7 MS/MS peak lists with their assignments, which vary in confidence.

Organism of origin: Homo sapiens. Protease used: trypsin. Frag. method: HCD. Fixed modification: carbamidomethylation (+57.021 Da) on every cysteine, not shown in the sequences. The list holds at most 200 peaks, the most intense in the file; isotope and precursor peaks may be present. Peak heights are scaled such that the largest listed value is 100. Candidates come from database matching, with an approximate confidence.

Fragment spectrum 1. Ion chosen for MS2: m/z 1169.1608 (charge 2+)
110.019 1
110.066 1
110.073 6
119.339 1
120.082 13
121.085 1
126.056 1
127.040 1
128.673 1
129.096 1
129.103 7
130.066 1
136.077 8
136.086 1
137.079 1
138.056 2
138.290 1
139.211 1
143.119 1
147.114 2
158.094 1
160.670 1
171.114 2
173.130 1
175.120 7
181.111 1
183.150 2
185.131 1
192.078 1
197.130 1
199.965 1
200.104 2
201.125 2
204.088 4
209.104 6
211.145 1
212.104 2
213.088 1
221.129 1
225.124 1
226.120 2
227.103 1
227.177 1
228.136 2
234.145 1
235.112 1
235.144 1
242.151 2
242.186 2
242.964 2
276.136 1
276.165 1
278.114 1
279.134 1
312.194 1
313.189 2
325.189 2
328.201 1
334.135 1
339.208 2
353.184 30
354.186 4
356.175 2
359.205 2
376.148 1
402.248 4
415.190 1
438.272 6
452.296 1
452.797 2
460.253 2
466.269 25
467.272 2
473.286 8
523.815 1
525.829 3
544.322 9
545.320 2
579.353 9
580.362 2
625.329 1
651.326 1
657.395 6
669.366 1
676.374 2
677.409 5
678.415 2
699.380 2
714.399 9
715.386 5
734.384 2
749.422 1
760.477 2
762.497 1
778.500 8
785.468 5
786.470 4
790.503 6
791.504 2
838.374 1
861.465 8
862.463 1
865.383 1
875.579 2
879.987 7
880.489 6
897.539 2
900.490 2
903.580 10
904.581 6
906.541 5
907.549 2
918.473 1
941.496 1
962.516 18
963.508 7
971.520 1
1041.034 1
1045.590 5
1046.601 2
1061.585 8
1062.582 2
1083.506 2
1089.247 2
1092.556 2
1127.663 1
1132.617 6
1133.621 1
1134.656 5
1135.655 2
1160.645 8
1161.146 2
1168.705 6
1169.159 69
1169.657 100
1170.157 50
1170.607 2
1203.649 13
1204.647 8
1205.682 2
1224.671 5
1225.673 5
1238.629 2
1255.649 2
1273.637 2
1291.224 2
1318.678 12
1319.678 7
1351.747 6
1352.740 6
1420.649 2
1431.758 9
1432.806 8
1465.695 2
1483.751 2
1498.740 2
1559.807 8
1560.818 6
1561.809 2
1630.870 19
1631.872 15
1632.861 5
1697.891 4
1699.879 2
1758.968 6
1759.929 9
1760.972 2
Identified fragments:
ion	m/z
y1 +R	175.120
y4 +QVA	473.286
y7 +GPS	714.399
y8 +F	861.465
y9 +T	962.516
y10 +V	1061.585
y11 +A	1132.617
y12 +A	1203.649
y13 +D	1318.678
y14 +L	1431.758
y15 +Q	1559.807
y16 +A	1630.870
y17 +K	1758.968
y17++	879.987
b2 +(pyro)-QL	225.124
b3 +Q	353.184
b4 +L	466.269
b5 +L	579.353
b7 +KA	778.500
b8 +Q	906.541
b10 +LD	1134.656
b11 +A	1205.682
y1-NH3	158.094
y3-NH3	328.201
y13-NH3++	651.326
b7-H2O	760.477
b17-NH3	1760.972
a2	197.130
a3	325.189
a4	438.272
prec-NH3++	1160.645
prec++	1169.159
AV-CO internal	143.119
AV internal	171.114
VT-CO internal	173.130
AQ internal	200.104
VT internal	201.125
LL internal	227.177
QV internal	228.136
LQ internal	242.151
LK internal	242.186
AQL internal	313.189
immonium F	120.082
immonium F isotope	121.085
b3 isotope	354.186
b4 isotope	467.272
b5 isotope	580.362
y8 isotope	862.463
y17++ isotope	880.489
b8 isotope	907.549
y10 isotope	1062.582
y11 isotope	1133.621
b10 isotope	1135.655
prec-NH3++ isotope	1161.146
prec++ isotope	1169.657
prec++ 2nd isotope	1170.157
y12 isotope	1204.647
y13 isotope	1319.678
y15 isotope	1560.818
y15 2nd isotope	1561.809
y16 isotope	1631.872
Plausible peptides:
1. (pyro)-QLQLLKAQLDAAVTFGPSQVAR (confidence 99%)
Explained intensity: 67% | Precursor neutral mass: 2336.307 Da | Stretches of unproven order: Q1-L2, G16-S18, Q19-A21

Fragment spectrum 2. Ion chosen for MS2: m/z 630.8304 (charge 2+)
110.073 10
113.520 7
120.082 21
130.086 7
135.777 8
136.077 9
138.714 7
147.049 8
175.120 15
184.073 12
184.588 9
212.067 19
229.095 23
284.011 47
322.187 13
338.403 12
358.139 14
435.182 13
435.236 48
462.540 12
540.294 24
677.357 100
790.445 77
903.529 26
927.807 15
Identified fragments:
ion	m/z
y1 +R	175.120
y2 +F	322.187
y4 +FA	540.294
y5 +H	677.357
y6 +L	790.445
y7 +L	903.529
b2 +NN	229.095
b3 +Q(deam)	358.139
b2-NH3	212.067
immonium H	110.073
immonium F	120.082
Plausible peptides:
1. NNQ(deam)LLHFAFR (confidence 98%)
Explained intensity: 61% | Precursor neutral mass: 1259.646 Da | Stretches of unproven order: F7-A8

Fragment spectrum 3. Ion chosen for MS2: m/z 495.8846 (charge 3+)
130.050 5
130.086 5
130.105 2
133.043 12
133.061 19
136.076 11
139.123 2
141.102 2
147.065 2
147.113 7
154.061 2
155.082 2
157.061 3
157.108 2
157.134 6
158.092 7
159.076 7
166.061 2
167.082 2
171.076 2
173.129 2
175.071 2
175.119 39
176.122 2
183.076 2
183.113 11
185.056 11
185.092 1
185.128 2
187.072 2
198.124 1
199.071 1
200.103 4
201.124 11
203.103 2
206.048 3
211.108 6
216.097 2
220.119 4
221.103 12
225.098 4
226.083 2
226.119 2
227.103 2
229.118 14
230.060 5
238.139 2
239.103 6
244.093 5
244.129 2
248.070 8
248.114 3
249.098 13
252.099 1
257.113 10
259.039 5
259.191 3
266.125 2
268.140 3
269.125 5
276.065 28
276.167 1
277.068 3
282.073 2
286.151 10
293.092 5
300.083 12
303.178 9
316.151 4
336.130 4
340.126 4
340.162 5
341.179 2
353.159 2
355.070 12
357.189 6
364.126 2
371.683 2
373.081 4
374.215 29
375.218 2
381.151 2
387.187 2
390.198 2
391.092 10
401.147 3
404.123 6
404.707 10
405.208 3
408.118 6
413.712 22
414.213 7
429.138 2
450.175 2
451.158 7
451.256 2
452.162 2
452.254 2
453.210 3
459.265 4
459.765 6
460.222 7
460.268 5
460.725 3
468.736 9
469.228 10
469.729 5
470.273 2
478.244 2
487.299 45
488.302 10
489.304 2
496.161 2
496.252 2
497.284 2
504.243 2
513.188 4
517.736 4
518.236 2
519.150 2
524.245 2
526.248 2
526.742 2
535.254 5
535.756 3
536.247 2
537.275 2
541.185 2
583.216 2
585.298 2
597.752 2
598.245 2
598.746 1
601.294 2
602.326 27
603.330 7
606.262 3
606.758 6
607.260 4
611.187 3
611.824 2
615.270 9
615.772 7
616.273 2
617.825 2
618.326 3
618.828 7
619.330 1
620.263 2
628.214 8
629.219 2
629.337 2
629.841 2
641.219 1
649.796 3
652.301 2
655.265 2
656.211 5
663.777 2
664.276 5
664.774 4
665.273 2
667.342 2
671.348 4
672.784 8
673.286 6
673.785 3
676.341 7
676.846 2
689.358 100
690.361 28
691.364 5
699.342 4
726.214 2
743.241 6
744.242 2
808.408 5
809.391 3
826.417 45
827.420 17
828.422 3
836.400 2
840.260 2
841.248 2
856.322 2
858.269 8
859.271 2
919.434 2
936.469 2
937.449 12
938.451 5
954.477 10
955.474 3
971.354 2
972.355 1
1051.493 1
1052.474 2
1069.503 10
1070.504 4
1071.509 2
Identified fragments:
ion	m/z
y1 +R	175.119
y2 +Q	303.178
y3 +A	374.215
y4 +I	487.299
y5 +D	602.326
y6 +S	689.358
y7 +H	826.417
y7++	413.712
y8 +Q	954.477
y9 +D	1069.503
y9++	535.254
y10++ +C	615.270
y11++ +D	672.784
b2 +(ac)-VD	257.113
y1-H2O	157.108
y1-NH3	158.092
y2-NH3	286.151
y3-NH3	357.189
y4-NH3	470.273
y5-NH3	585.298
y6-H2O	671.348
y7-H2O	808.408
y7-NH3	809.391
y7-H2O++	404.707
y8-H2O	936.469
y8-NH3	937.449
y8-H2O++	468.736
y8-NH3++	469.228
y9-H2O	1051.493
y9-NH3	1052.474
y9-H2O++	526.248
y9-NH3++	526.742
y10-H2O++	606.262
y10-NH3++	606.758
y11-H2O++	663.777
y11-NH3++	664.276
b2-H2O	239.103
a2	229.118
IA-CO internal	157.134
IA internal	185.128
AQ internal	200.103
DQ-CO internal	216.097
HS internal	225.098
DQ internal	244.093
DC-CO internal	248.070
QH internal	266.125
DC internal	276.065
SDI internal	316.151
HSD internal	340.126
QHS internal	353.159
DQH internal	381.151
SDIA internal	387.187
DCD internal	391.092
CDQ internal	404.123
HSDI internal	453.210
DCDQ internal	519.150
CDQH internal	541.185
immonium C(cam)	133.043
y1 isotope	176.122
DC internal isotope	277.068
y3 isotope	375.218
y7-H2O++ isotope	405.208
y7++ isotope	414.213
y8-NH3++ isotope	469.729
y4 isotope	488.302
y4 2nd isotope	489.304
y9++ isotope	535.756
y5 isotope	603.330
y10-NH3++ isotope	607.260
y10++ isotope	615.772
y10++ 2nd isotope	616.273
y11-NH3++ isotope	664.774
y11-NH3++ 2nd isotope	665.273
y11++ isotope	673.286
y11++ 2nd isotope	673.785
y6 isotope	690.361
y6 2nd isotope	691.364
y7 isotope	827.420
y7 2nd isotope	828.422
y8-NH3 isotope	938.451
y8 isotope	955.474
y9 isotope	1070.504
y9 2nd isotope	1071.509
Plausible peptides:
1. (ac)-VDCDQHSDIAQR (confidence 99%)
Explained intensity: 63% | Precursor neutral mass: 1484.632 Da | Stretches of unproven order: none

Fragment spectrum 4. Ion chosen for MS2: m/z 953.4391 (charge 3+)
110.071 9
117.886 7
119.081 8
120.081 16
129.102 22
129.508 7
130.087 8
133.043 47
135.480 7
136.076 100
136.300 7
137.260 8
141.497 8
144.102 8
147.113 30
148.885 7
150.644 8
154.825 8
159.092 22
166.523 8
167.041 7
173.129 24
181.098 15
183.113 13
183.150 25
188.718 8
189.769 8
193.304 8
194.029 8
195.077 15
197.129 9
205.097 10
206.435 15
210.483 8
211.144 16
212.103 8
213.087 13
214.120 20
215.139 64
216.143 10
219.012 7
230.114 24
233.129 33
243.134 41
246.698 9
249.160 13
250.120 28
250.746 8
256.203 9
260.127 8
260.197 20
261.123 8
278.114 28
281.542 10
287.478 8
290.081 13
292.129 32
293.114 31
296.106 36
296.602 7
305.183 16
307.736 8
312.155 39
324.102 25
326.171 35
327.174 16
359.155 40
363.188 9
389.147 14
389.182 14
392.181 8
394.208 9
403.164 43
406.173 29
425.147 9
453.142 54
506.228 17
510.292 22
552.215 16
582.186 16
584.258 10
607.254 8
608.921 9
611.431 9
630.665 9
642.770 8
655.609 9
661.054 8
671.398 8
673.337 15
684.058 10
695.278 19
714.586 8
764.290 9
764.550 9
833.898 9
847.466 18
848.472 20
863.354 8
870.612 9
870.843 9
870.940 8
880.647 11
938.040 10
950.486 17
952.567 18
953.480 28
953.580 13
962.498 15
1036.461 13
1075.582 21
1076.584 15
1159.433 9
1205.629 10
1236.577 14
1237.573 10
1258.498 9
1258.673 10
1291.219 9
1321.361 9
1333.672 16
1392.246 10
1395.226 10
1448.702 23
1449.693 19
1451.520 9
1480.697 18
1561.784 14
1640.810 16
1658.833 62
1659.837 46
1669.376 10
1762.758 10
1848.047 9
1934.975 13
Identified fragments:
ion	m/z
y1 +K	147.113
y2 +I	260.197
y4 +SY	510.292
y7 +SHL	847.466
y8 +D	962.498
y9 +L	1075.582
y11 +EE	1333.672
y12 +D	1448.702
y13 +L	1561.784
y14 +P	1658.833
b2 +IE	243.134
b3 +C	403.164
b5 +YE	695.278
y1-H2O	129.102
y1-NH3	130.087
y14-H2O	1640.810
a2	215.139
PLD internal	326.171
YQP internal	389.182
YEV internal	392.181
ECY internal	453.142
VN(deam)YQ internal	506.228
CYEV internal	552.215
ECYE internal	582.186
PLDEE internal	584.258
immonium H	110.071
immonium C(cam)	133.043
immonium Y	136.076
a2 isotope	216.143
PLD internal isotope	327.174
y9 isotope	1076.584
y12 isotope	1449.693
y14 isotope	1659.837
Plausible peptides:
1. IECYEVN(deam)YQPLDEELDSHLSYIK (confidence 70%)
2. IECYEVNYQ(deam)PLDEELDSHLSYIK (confidence 30%)
These differ only in where the modification sits.
Precursor neutral mass: 2857.295 Da

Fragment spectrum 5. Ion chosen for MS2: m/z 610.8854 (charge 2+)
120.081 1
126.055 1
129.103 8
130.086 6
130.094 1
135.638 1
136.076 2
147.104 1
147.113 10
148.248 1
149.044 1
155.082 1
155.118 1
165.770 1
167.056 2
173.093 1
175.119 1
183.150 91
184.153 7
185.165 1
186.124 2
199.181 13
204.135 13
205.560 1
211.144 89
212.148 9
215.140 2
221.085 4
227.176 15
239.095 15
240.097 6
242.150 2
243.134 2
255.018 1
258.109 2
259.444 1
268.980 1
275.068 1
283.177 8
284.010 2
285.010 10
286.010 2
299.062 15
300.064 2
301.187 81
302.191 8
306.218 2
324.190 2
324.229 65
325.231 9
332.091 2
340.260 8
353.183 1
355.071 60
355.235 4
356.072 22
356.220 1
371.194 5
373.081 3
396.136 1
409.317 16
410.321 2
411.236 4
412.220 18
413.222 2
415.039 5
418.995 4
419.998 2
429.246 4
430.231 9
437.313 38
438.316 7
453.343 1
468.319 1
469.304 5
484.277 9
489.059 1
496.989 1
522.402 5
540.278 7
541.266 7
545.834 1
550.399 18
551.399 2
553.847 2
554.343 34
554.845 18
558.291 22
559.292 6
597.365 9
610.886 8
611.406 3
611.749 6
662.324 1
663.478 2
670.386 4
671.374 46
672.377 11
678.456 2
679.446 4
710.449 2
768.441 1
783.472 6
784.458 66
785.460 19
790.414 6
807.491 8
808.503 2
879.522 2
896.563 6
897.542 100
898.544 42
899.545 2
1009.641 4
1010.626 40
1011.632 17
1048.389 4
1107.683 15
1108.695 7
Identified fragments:
ion	m/z
y1 +K	147.113
y2 +G	204.135
y3 +P	301.187
y4 +Q	429.246
y5 +Q(deam)	558.291
y6 +I	671.374
y7 +L	784.458
y8 +L	897.542
y9 +I	1010.626
y10 +P	1107.683
y10++	554.343
b2 +IP	211.144
b3 +I	324.229
b4 +L	437.313
b5 +L	550.399
b6 +I	663.478
y1-H2O	129.103
y1-NH3	130.086
y2-H2O	186.124
y3-H2O	283.177
y4-H2O	411.236
y4-NH3	412.220
y5-NH3	541.266
y10-NH3++	545.834
b3-H2O	306.218
a2	183.150
a4	409.317
a5	522.402
prec++	610.886
PG internal	155.082
IL-CO internal	199.181
IQ(deam)-CO internal	215.140
IL internal	227.176
IQ(deam) internal	243.134
Q(deam)Q internal	258.109
ILL internal	340.260
LIQ(deam) internal	356.220
IQ(deam)Q internal	371.194
ILLI internal	453.343
LLIQ(deam) internal	469.304
LIQ(deam)Q internal	484.277
a2 isotope	184.153
b2 isotope	212.148
y3 isotope	302.191
b3 isotope	325.231
a4 isotope	410.321
y4-NH3 isotope	413.222
b4 isotope	438.316
b5 isotope	551.399
y10++ isotope	554.845
y5 isotope	559.292
y6 isotope	672.377
y7 isotope	785.460
y8 isotope	898.544
y8 2nd isotope	899.545
y9 isotope	1011.632
y10 isotope	1108.695
Plausible peptides:
1. IPILLIQ(deam)QPGK (confidence 90%)
2. IPILLIQQ(deam)PGK (confidence 10%)
These differ only in where the modification sits.
Explained intensity: 79% | Precursor neutral mass: 1219.756 Da | Stretches of unproven order: none

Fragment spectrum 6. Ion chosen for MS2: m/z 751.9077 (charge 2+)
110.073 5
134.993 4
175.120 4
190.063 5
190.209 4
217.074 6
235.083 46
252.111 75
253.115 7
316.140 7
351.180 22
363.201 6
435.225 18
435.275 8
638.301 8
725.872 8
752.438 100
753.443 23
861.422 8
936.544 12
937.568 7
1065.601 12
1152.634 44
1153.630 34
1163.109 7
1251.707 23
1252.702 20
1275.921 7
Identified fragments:
ion	m/z
y1 +R	175.120
y3 +TS	363.201
y9	1065.601
y10 +S	1152.634
y11 +V	1251.707
b2 +NH	252.111
b3 +V	351.180
b6 +SQ(deam)A	638.301
b2-NH3	235.083
immonium H	110.073
b2 isotope	253.115
y10 isotope	1153.630
y11 isotope	1252.702
Plausible peptides:
1. NHVSQ(deam)AIYLLTSR (confidence 99%)
Explained intensity: 58% | Precursor neutral mass: 1501.801 Da | Stretches of unproven order: N1-H2, Q5-A6, I7-L10, T11-S12

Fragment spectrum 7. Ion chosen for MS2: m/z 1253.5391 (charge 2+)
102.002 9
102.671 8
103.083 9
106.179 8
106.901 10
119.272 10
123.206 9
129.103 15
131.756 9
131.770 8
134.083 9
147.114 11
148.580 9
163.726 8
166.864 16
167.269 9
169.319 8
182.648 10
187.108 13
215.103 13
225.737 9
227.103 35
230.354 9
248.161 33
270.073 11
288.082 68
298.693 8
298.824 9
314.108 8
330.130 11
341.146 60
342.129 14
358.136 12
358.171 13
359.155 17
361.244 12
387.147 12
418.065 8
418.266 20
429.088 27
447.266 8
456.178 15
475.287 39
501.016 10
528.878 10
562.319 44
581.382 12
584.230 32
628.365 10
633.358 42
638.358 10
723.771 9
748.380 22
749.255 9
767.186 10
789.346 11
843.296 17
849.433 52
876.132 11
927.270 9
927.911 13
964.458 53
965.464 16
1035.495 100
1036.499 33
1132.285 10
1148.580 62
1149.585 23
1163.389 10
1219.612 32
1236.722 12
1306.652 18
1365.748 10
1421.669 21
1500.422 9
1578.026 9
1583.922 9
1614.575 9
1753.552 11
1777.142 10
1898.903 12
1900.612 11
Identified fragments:
ion	m/z
y1 +K	147.114
y2 +T	248.161
y3 +L	361.244
y4 +G	418.266
y5 +G	475.287
y6 +S	562.319
y7 +A	633.358
y8 +D	748.380
y9 +T	849.433
y10 +D	964.458
y11 +A	1035.495
y12 +L	1148.580
y13 +A	1219.612
y14 +S	1306.652
y15 +N(deam)	1421.669
b3 +GDD	288.082
b4 +V	387.147
b8	843.296
y1-H2O	129.103
b3-H2O	270.073
a4	359.155
DV-CO internal	187.108
DV internal	215.103
PE internal	227.103
DDV internal	330.130
PEN internal	341.146
DPE internal	342.129
NQN(deam) internal	358.136
PENQN(deam) internal	584.230
y10 isotope	965.464
y11 isotope	1036.499
y12 isotope	1149.585
Plausible peptides:
1. GDDVDDPENQN(deam)SALADTDASGGLTK (confidence 95%)
Explained intensity: 65% | Precursor neutral mass: 2505.064 Da | Stretches of unproven order: G1-D3, D5-E8, N9-Q10